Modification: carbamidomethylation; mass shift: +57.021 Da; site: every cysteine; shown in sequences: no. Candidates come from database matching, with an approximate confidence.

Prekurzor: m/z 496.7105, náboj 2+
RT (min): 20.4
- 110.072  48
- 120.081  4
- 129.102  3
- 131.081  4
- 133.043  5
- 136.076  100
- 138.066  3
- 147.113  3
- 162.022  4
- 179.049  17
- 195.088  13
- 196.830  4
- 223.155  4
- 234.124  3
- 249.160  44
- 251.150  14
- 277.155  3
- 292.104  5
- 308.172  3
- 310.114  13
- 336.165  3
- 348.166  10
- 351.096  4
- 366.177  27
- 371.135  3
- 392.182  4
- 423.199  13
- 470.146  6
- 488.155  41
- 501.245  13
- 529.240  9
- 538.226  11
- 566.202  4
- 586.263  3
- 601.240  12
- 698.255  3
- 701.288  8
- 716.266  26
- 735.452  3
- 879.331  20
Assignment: LYDLHGDC
Confidence in the match: 99%
PTMs: only the fixed ones
Bond coverage: 6 of 7
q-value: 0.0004
Protein's organism: Homo sapiens
Ion assignments: 179.049 = y1; 351.096 = y3; 488.155 = y4; 601.240 = y5; 716.266 = y6; 879.331 = y7; 277.155 = b2; 392.182 = b3; 470.146 = y4-H2O; 698.255 = y6-H2O; 249.160 = a2; 195.088 = HG internal; 223.155 = LH-CO internal; 251.150 = LH internal; 308.172 = LHG internal; 310.114 = HGD internal; 366.177 = DLH internal; 423.199 = DLHG internal; 529.240 = YDLH internal; 110.072 = imm. H; 133.043 = imm. C(cam); 136.076 = imm. Y

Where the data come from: The sample was obtained from Homo sapiens. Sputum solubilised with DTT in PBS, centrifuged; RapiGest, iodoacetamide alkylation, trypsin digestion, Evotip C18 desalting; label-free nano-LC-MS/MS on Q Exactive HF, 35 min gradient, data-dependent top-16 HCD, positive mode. Experimental condition: material: sputum. Proteins were cut into peptides with trypsin. Instrument for these spectra: Q Exactive HF.